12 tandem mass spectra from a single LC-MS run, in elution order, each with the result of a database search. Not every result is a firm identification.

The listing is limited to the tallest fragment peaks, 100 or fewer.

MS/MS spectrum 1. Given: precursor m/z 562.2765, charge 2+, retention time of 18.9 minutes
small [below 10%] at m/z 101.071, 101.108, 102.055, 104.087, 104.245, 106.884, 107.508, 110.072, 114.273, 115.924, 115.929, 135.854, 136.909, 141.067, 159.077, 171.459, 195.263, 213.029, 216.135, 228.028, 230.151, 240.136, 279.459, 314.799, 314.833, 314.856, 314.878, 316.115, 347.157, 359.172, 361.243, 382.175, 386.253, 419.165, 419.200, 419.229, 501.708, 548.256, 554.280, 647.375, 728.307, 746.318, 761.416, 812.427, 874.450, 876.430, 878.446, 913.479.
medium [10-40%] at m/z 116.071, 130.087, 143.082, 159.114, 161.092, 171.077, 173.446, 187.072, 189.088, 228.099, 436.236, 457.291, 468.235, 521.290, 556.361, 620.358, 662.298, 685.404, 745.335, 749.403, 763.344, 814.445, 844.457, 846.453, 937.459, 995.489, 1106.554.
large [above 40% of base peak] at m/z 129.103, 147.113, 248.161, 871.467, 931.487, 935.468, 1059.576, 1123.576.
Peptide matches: {"STGEEVAM[Oxidation]RK": "almost certain, 99%"}
Molecular formula: C44H78N14O18S
Bonds covered: 6 of 9
Protein: Prelamin-A/C (LMNA, P02545)
Location: 533-542
Neutral mass: 1122.538 Da
Ion assignments:
147.113: y1+
521.290: y4+
620.358: y5+
749.403: y6+
878.446: y7+
935.468: y8+
468.235: y8++
189.088: b2+
129.103: y1-H2O+
130.087: y1-NH3+
386.253: y3-CH4SO+
457.291: y4-CH4SO+
556.361: y5-CH4SO+
685.404: y6-CH4SO+
814.445: y7-CH4SO+
871.467: y8-CH4SO+
436.236: y8-CH4SO++
171.077: b2-H2O+
228.099: b3-H2O+
161.092: a2+
316.115: int GEE
101.108: imm K
102.055: imm E

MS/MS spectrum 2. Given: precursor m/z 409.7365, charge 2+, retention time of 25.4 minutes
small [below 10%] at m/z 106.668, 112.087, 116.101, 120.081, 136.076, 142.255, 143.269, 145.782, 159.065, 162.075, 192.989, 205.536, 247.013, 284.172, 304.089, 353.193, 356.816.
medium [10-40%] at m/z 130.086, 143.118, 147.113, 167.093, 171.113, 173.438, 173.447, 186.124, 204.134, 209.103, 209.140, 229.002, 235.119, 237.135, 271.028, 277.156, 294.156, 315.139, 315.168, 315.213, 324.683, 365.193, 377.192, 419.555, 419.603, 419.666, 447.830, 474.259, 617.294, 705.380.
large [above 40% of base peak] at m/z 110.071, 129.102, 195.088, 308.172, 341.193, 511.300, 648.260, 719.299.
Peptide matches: {"IGHVAHGK": "highly likely, 95%"}
Molecular formula: C36H59N13O9
Bonds covered: 6 of 7
Neutral mass: 817.458 Da
Ion assignments:
147.113: y1+
204.134: y2+
341.193: y3+
511.300: y5+
324.683: y6++
705.380: y7+
353.193: y7++
171.113: b2+
308.172: b3+
129.102: y1-H2O+
130.086: y1-NH3+
186.124: y2-H2O+
143.118: a2+
294.156: int GHV
365.193: int GHVA
110.071: imm H

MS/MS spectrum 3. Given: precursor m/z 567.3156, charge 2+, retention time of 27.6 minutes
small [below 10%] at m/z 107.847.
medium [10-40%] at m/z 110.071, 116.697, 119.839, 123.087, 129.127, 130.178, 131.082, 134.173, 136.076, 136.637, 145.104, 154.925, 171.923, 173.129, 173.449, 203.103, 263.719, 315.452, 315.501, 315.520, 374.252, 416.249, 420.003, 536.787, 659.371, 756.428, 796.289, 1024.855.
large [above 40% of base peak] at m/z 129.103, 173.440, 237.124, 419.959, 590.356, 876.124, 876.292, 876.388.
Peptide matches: no confident match
Neutral mass: 1132.617 Da

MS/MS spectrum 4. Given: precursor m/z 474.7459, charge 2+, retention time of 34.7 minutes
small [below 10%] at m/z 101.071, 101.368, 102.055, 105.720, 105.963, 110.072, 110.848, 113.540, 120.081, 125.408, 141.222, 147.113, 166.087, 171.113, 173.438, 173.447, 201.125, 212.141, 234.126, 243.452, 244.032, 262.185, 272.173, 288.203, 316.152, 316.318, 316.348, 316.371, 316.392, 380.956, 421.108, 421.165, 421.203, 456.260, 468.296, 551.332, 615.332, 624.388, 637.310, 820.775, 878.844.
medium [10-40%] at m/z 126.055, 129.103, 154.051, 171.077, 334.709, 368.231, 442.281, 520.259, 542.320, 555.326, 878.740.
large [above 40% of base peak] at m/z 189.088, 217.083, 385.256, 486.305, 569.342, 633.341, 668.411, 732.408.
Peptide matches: {"SEVM[Oxidation]TPRI": "highly likely, 95%"}
Molecular formula: C39H69N11O14S
Bonds covered: 5 of 7
Protein: Inosine-5'-monophosphate dehydrogenase 1 (IMPDH1, P20839)
Location: 176-183
Neutral mass: 947.477 Da
Ion assignments:
288.203: y2+
385.256: y3+
486.305: y4+
633.341: y5+
732.408: y6+
217.083: b2+
316.152: b3+
368.231: y3-NH3+
468.296: y4-H2O+
569.342: y5-CH4SO+
615.332: y5-H2O+
668.411: y6-CH4SO+
189.088: a2+
102.055: imm E

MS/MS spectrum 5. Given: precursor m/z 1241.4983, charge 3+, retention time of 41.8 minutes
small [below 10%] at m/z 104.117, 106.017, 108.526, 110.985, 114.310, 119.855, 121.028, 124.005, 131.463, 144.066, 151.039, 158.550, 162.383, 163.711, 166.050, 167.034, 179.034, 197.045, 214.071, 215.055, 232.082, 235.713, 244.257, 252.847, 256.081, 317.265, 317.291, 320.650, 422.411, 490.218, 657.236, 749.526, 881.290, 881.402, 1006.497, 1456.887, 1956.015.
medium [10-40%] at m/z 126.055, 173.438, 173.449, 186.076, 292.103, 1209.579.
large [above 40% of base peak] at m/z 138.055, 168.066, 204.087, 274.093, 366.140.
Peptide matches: unassigned
Neutral mass: 3721.473 Da

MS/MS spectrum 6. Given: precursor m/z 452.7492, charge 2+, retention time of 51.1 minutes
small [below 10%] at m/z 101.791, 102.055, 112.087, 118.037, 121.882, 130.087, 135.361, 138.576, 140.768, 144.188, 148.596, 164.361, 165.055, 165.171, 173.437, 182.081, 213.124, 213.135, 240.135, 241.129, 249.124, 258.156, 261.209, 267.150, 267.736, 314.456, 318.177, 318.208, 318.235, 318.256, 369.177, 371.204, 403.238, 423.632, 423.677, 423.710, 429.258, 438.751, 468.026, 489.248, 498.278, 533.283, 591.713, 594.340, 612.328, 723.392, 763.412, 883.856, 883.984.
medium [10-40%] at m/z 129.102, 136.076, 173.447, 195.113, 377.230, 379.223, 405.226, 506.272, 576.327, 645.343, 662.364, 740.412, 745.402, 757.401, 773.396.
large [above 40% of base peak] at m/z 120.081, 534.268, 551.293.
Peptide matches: no confident match
Neutral mass: 903.484 Da

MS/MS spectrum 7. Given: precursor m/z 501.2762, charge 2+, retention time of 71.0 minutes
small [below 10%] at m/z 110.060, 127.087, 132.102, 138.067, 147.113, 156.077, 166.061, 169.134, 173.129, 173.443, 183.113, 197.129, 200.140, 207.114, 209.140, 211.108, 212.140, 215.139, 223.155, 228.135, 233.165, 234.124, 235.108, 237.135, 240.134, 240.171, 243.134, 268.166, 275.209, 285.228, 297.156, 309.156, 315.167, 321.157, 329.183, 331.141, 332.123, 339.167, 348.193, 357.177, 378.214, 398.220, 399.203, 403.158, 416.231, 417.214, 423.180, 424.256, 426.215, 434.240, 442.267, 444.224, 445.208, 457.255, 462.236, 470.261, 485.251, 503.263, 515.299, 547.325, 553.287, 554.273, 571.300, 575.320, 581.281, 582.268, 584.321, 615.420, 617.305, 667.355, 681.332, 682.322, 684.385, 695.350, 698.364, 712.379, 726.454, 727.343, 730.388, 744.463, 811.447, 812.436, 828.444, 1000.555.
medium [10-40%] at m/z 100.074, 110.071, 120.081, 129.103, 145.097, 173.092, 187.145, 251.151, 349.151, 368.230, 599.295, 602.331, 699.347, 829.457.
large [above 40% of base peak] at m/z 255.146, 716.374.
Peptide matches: {"ATLNSFIHV": "almost certain, 99%"}
Molecular formula: C46H72N12O13
Bonds covered: 6 of 8
Protein: Very long chain fatty acid elongase 5 (ELOVL5, Q9NYP7)
Location: 170-178
Neutral mass: 1000.538 Da
Ion assignments:
255.146: y2+
368.230: y3+
515.299: y4+
602.331: y5+
716.374: y6+
829.457: y7+
173.092: b2+
237.135: y2-H2O+
584.321: y5-H2O+
698.364: y6-H2O+
699.347: y6-NH3+
811.447: y7-H2O+
812.436: y7-NH3+
268.166: b3-H2O+
145.097: a2+
187.145: int TL-CO
197.129: int TL-H2O
200.140: int LN-CO
207.114: int SF-CO
215.139: int TL
223.155: int IH-CO
228.135: int LN
235.108: int SF
251.151: int IH
297.156: int LNS-H2O
315.167: int LNS
329.183: int TLN
331.141: int NSF-H2O
348.193: int SFI
349.151: int NSF
398.220: int FIH
462.236: int LNSF
485.251: int SFIH
110.071: imm H
120.081: imm F

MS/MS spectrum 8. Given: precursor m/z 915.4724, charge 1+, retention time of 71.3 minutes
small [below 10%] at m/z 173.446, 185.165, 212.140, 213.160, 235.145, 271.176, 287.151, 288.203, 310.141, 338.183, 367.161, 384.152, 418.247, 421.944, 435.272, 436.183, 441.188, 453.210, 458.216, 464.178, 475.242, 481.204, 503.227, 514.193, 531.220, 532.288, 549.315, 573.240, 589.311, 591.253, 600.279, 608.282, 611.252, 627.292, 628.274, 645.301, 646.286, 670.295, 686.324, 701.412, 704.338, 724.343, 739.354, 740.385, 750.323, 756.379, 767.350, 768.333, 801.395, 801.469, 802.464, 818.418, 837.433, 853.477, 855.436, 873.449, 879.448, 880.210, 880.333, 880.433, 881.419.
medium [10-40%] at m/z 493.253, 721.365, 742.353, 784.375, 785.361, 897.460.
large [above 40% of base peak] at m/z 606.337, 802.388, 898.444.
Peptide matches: {"PPDGNFRL": "almost certain, 99%"}
Molecular formula: C41H62N12O12
Bonds covered: 7 of 7
Neutral mass: 914.465 Da
Ion assignments:
288.203: y2+
435.272: y3+
549.315: y4+
606.337: y5+
721.365: y6+
818.418: y7+
310.141: b3+
367.161: b4+
481.204: b5+
628.274: b6+
784.375: b7+
532.288: y4-NH3+
589.311: y5-NH3+
704.338: y6-NH3+
801.395: y7-NH3+
464.178: b5-NH3+
611.252: b6-NH3+
767.350: b7-NH3+
453.210: a5+
600.279: a6+
756.379: a7+
897.460: precursor-H2O+
898.444: precursor-NH3+
384.152: int PDGN
475.242: int GNFR
531.220: int PDGNF

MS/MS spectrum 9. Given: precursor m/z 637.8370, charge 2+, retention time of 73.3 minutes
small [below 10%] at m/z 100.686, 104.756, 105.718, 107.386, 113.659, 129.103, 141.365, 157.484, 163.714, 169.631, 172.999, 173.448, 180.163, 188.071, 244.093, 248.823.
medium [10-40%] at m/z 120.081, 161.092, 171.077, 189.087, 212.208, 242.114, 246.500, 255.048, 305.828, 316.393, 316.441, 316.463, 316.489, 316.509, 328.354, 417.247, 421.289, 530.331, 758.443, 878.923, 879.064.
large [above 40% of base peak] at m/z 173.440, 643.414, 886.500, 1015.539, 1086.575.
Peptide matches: {"TSAEQDLIREL": "almost certain, 99%"}
Molecular formula: C53H91N15O21
Bonds covered: 7 of 10
Protein: BBSome complex member BBS2 (BBS2, Q9BXC9)
Location: 331-341
Neutral mass: 1273.659 Da
Ion assignments:
417.247: y3+
530.331: y4+
643.414: y5+
758.443: y6+
886.500: y7+
1015.539: y8+
1086.575: y9+
189.087: b2+
171.077: b2-H2O+
242.114: b3-H2O+
161.092: a2+
244.093: int QD

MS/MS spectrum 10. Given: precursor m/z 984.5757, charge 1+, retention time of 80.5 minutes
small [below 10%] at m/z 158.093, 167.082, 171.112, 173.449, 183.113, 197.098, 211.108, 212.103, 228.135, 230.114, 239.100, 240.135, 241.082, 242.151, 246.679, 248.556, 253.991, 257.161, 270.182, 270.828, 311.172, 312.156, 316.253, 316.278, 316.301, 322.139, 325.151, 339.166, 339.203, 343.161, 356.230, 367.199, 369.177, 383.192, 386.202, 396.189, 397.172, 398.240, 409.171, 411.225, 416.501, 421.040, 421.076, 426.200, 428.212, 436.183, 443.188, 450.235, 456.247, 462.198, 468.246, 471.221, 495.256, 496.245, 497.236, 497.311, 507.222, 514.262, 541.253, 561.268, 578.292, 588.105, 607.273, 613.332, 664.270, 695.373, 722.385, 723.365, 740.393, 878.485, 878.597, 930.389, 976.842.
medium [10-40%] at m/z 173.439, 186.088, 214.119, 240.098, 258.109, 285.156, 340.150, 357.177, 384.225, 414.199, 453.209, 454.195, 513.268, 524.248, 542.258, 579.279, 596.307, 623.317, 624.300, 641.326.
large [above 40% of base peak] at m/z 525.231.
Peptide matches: {"QEVNAVVLL": "highly likely, 95%"}
Molecular formula: C44H77N11O14
Bonds covered: 6 of 8
Protein: Tyrosine-protein kinase ABL1 (ABL1, P00519)
Location: 333-341
Neutral mass: 983.568 Da
Ion assignments:
258.109: b2+
357.177: b3+
471.221: b4+
542.258: b5+
641.326: b6+
740.393: b7+
453.209: b4-H2O+
454.195: b4-NH3+
524.248: b5-H2O+
525.231: b5-NH3+
623.317: b6-H2O+
624.300: b6-NH3+
722.385: b7-H2O+
723.365: b7-NH3+
230.114: a2+
514.262: a5+
613.332: a6+
158.093: int NA-CO
171.112: int AV
186.088: int NA
214.119: int VN
270.182: int AVV
285.156: int VNA
325.151: int EVN-H2O
343.161: int EVN
384.225: int VNAV
414.199: int EVNA

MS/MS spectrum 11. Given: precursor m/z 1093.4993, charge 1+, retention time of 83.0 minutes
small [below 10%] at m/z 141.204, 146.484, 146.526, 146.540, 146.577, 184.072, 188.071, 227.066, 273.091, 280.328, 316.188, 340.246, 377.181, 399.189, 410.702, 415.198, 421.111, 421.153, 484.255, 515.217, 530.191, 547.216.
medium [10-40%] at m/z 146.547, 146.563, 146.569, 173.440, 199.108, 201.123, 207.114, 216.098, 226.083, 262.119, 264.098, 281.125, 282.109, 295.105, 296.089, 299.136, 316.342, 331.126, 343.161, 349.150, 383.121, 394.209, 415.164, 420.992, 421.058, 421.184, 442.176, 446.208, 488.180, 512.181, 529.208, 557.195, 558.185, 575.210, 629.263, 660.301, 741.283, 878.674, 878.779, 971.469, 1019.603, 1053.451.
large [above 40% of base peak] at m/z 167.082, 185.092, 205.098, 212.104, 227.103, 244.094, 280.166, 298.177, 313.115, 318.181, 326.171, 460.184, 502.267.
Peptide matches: {"NESFNPSLW": "highly likely, 90%"}
Molecular formula: C50H68N12O16
Bonds covered: 5 of 8
Protein: Erbin (ERBIN, Q96RT1)
Location: 442-450
Neutral mass: 1092.492 Da
Ion assignments:
205.098: y1+
318.181: y2+
502.267: y4+
244.094: b2+
331.126: b3+
484.255: y4-H2O+
460.184: b4-H2O+
575.210: b5-NH3+
216.098: a2+
280.166: int PSL-H2O
281.125: int NPS-H2O
298.177: int PSL
299.136: int NPS
349.150: int SFN

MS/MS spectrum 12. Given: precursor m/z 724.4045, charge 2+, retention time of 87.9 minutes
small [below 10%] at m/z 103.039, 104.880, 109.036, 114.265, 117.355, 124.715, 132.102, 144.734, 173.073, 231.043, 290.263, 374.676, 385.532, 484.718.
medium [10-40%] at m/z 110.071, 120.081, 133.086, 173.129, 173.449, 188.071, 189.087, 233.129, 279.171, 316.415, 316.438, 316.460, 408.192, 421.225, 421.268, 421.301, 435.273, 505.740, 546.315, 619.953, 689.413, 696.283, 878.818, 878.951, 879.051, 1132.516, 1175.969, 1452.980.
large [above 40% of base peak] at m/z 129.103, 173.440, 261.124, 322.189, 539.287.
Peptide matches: unknown
Neutral mass: 1446.794 Da

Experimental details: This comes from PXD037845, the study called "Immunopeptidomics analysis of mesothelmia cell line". Organism of origin: Homo sapiens. Cryomilled cells lysed in IGEPAL buffer; HLA-I complexes captured with W6/32 antibody, eluted with 10% acetic acid, RP-HPLC fractionated into 48 fractions concatenated to 10; nanoLC C18 Orbitrap Fusion DDA, HCD, no enzyme. Measurement was carried out with no protease digestion. Instrument used: Orbitrap Fusion.